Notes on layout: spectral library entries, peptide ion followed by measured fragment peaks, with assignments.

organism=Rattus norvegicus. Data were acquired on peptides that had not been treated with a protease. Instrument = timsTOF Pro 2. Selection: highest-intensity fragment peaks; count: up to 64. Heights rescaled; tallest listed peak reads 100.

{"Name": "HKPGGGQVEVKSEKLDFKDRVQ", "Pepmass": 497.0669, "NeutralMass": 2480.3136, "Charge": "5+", "mz_values": [276.158,295.143,385.216,393.178,397.198,440.240,455.905,458.244,473.260,478.223,487.512,500.232,504.279,510.765,517.264,525.268,525.699,542.317,549.247,553.274,560.287,572.317,582.314,588.282,599.309,601.262,611.263,625.287,628.321,635.337,645.361,655.348,662.329,666.351,674.396,701.364,712.858,724.380,744.374,776.388,792.431,801.402,848.442,873.355,889.418,890.450,892.440,893.479,907.453,939.478,1020.549,1054.434,1068.524,1148.270,1148.636,1277.669,1305.613,1364.686,1365.714,1474.796,1492.800,1526.730,1551.822,1985.034], "intensity_values": [7.3,15.2,10.5,7.7,13.2,11.2,8.1,7.8,9.7,9.6,11.2,8.0,7.4,8.7,100.0,15.5,7.7,8.2,7.2,10.4,11.0,15.2,18.9,12.6,9.9,7.7,9.7,20.4,17.4,8.7,85.4,8.5,37.3,10.0,12.4,21.0,11.1,15.2,8.1,12.9,98.3,8.3,7.4,9.2,14.8,22.1,10.4,14.6,48.7,14.6,39.9,22.5,9.1,13.7,23.9,24.2,11.3,69.1,17.7,13.4,21.2,13.5,11.6,34.1], "assignment": ["","","y3-NH3","","","","","","internal-KSEK","","","y4-NH3","internal-KLDF","y8²⁺","y4","","","","","","","","","","","","","","y5-NH3","","y5","","b7","","","","","","b8-NH3","","y6","","","","y7-H2O","b9","","","y7","","y8","","","","y9","y10","","y11","","y12-H2O","y12","","",""]}
Confidence in the match: very high, 99%

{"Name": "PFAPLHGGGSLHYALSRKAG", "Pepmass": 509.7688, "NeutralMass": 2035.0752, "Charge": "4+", "mz_values": [285.113,382.155,391.537,413.211,428.723,461.261,464.234,477.783,491.231,524.974,542.281,545.277,558.318,560.169,571.253,586.289,598.320,609.360,611.777,622.011,623.105,631.382,634.413,635.342,636.512,641.720,647.014,651.844,654.899,664.856,672.306,674.860,678.323,691.888,702.319,702.418,707.885,719.368,740.385,762.416,777.967,784.424,806.372,812.431,825.422,846.388,865.487,876.454,889.473,896.480,919.501,921.487,938.486,963.446,984.944,1017.475,1034.519,1154.514,1181.617,1364.701,1373.709,1492.762,1510.794,1720.922], "intensity_values": [8.8,10.6,11.0,18.2,19.3,21.3,9.3,9.7,17.9,14.1,16.4,15.8,19.3,8.9,17.6,12.3,40.4,10.6,12.5,9.5,10.5,44.8,9.5,10.7,10.4,12.2,13.9,8.6,8.6,10.8,19.8,12.9,9.0,16.7,13.2,70.9,9.0,16.2,10.6,22.2,13.4,9.6,11.1,14.5,16.0,8.9,79.0,10.0,12.5,10.9,9.6,15.2,10.6,15.0,10.4,44.3,9.4,17.7,15.6,12.4,71.4,30.5,100.0,99.6], "assignment": ["","","","b4","","","","","","","","","y10²⁺","","","b12²⁺","","","","","","y6","","","","","y19³⁺","","","","","","","","","y7","","","","","","","","y16²⁺","","","y8","","","y18²⁺","","b10","","","","","b11","","","","y14","y15-H2O","y15","y17"]}
Confidence in the match: very high, 99%

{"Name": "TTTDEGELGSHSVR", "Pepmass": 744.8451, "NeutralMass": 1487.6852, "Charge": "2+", "mz_values": [284.114,341.173,484.208,498.250,512.188,522.229,530.199,535.766,560.630,566.600,579.014,581.237,581.509,589.289,592.800,600.196,641.042,642.328,643.796,650.123,650.220,655.965,668.663,675.333,682.809,705.626,724.803,726.834,755.407,774.169,810.090,845.513,845.941,848.019,848.367,853.659,869.367,873.419,881.186,884.447,897.007,918.742,920.375,922.889,938.153,941.471,960.454,985.575,1049.998,1051.553,1057.832,1070.517,1094.004,1097.588,1113.848,1156.831,1168.512,1185.554,1186.549,1284.083,1285.581,1387.628,1470.676,1487.675], "intensity_values": [5.2,3.8,3.1,3.2,3.4,5.9,4.4,6.5,3.2,2.9,3.0,2.9,3.1,2.7,3.9,3.0,2.7,20.2,5.3,2.9,2.8,3.1,3.1,3.7,2.6,3.4,4.3,9.0,25.0,3.1,3.8,4.6,4.6,3.8,3.5,3.3,4.2,2.9,3.0,10.8,3.8,3.3,2.7,2.7,2.8,22.9,4.1,3.3,4.8,3.6,2.6,6.6,2.6,3.3,2.7,2.7,2.8,3.1,4.7,3.0,19.8,6.8,10.0,100.0], "assignment": ["","","","","","","b5-H2O","y10²⁺","","","","","","","","","","y6","y12²⁺","","","","","","","","","","y7","","","","","","","","","","","y8","","","","","","y9","","","","","","y10","","","","","y11-NH3","y11","","","","y13","",""]}
Confidence in the match: very high, 99%

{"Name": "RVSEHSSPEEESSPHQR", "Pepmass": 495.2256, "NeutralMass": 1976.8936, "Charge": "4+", "mz_values": [303.174,325.669,326.182,339.660,356.146,383.180,426.232,440.230,441.795,444.250,472.242,482.247,490.195,505.234,520.251,537.281,554.224,555.754,571.213,572.221,581.296,594.299,609.303,623.214,624.315,651.292,659.786,668.340,676.311,678.297,694.310,696.339,706.314,711.346,714.340,735.382,737.353,755.374,765.355,783.369,822.380,840.392,951.422,969.371,969.434,971.411,981.472,1080.485,1098.483,1120.488,1138.508,1150.427,1159.451,1195.535,1250.550,1267.546,1282.560,1336.558,1441.654,1449.706,1803.805,1959.856,1976.885,1977.888], "intensity_values": [15.9,4.4,4.3,7.7,8.6,20.1,4.5,23.1,16.7,26.0,50.7,5.6,4.3,34.1,10.9,100.0,4.3,8.3,4.8,10.4,13.8,7.7,39.7,4.5,30.1,5.9,12.5,7.4,10.1,6.7,13.9,24.2,5.3,38.8,4.3,5.2,8.4,16.7,6.3,57.5,5.7,20.1,9.5,16.3,30.7,21.4,16.1,13.8,19.8,9.7,29.7,5.1,7.1,60.9,11.9,28.3,8.6,20.0,5.1,5.7,7.9,13.3,17.3,50.8], "assignment": ["y2","","b3-NH3","b6-H2O²⁺","internal-PEE","b7-H2O²⁺","","y3","","a4","b4","","","b9²⁺","y4-NH3","y4","","","","internal-PEEES","","","b5","","y5","","","a6","","","y6-NH3","b6","","y6","","","","a7","b7-H2O","b7","y7-H2O","y7","y8-H2O","","y8","","","y9-H2O","y9","b10-H2O","b10","","","y10","","b11","y11","b12-H2O","","","b16","","","p"]}
Confidence in the match: very high, 99%